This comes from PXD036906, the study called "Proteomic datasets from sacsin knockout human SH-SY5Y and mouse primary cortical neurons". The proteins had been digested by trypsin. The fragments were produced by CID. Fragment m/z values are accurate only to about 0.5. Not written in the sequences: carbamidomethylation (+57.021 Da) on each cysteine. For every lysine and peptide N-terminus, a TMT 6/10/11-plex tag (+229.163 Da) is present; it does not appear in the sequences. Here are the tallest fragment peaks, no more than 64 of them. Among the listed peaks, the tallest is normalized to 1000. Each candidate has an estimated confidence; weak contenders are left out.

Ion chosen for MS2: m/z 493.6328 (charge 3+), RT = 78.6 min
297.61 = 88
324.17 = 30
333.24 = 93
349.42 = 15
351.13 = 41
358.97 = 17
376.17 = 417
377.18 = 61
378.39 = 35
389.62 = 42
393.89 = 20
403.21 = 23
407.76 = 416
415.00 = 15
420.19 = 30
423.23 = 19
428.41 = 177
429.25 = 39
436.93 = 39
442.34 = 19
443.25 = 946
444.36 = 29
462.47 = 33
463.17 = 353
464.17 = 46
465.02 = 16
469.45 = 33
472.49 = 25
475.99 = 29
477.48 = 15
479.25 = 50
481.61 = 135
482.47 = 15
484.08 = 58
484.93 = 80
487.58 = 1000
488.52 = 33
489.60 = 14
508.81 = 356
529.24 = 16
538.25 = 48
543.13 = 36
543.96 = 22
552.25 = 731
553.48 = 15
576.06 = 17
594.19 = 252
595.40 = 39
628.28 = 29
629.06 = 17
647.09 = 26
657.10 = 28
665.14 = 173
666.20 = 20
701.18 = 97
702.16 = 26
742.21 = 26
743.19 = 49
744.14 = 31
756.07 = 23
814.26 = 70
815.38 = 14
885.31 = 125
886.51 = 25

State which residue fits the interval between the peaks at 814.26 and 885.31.
Observed difference: 71.05. Matching residue: alanine (A). Residue mass: 71.04.

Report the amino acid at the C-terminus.
Lysine, i.e. K.

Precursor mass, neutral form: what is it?
The neutral mass is 1477.877 Da, from (m/z − 1.00728) × 3.

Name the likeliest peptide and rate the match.
* IMQVIAMSK | 99%

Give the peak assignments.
[(297.61, "y3^2"), (333.24, "y4^2"), (351.13, "b4^2"), (376.17, "y1"), (377.18, "y1 isotope"), (389.62, "y5^2"), (407.76, "b5^2"), (443.25, "b6^2"), (463.17, "y2"), (464.17, "y2 isotope"), (487.58, "precursor-18^3"), (508.81, "b7^2"), (552.25, "b8^2"), (594.19, "y3"), (665.14, "y4"), (666.20, "y4 isotope"), (701.18, "b4"), (702.16, "b4 isotope"), (814.26, "b5"), (815.38, "b5 isotope"), (885.31, "b6")]

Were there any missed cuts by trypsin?
No missed sites.

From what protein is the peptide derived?
Phospholipid phosphatase-related protein type 4 (Plppr4, Q7TME0), residues 578 to 586.

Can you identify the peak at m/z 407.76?
m/z: 407.76 | Ion: b5^2 | Description: the first 5 residues (IMQVI), charge 2+

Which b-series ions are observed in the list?
b4, b5, b6, b7 and b8.